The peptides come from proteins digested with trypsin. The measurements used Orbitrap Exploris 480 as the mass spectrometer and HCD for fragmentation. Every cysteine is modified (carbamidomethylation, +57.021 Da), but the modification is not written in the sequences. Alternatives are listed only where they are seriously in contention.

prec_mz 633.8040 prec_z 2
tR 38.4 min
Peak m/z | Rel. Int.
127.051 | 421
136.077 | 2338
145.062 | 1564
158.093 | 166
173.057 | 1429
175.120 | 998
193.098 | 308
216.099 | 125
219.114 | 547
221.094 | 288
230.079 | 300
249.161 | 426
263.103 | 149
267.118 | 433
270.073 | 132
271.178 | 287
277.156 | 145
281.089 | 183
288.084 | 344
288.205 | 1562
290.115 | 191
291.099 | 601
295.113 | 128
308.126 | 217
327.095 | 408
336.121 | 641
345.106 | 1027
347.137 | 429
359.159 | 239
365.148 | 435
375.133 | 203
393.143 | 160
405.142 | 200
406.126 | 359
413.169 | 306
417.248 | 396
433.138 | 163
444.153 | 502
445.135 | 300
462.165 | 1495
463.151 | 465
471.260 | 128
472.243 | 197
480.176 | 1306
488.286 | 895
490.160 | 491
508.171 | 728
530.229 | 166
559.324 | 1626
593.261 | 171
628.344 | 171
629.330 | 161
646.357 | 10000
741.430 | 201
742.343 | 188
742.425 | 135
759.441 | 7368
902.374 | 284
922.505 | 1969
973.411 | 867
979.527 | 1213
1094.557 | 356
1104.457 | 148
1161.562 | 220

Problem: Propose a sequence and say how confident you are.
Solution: DGN(+0.98)GYISAAELR [99%]

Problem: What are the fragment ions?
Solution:
175.120  y1
288.205  y2
417.248  y3
488.286  y4
559.324  y5
646.357  y6
759.441  y7
922.505  y8
979.527  y9
1094.557  y10
173.057  b2
288.084  b3
345.106  b4
508.171  b5
158.093  y1-NH3
271.178  y2-NH3
471.260  y4-NH3
628.344  y6-H2O
629.330  y6-NH3
741.430  y7-H2O
270.073  b3-H2O
327.095  b4-H2O
490.160  b5-H2O
145.062  a2
480.176  a5
193.098  internal GY-CO
221.094  internal GY
230.079  internal GN(+0.98)G
249.161  internal YI-CO
277.156  internal YI
336.121  internal N(+0.98)GY
359.159  internal SAAE
393.143  internal GN(+0.98)GY
136.077  immonium Y

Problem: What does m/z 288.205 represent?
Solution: m/z 288.205 is due to y2, that is, the last 2 residues (LR), charge 1+.

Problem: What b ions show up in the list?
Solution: b2, b3, b4 and b5.

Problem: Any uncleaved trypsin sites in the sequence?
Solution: No missed cleavages.

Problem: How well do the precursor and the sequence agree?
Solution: Taking 633.8017 as the calculated m/z, the error equals +3.7 ppm.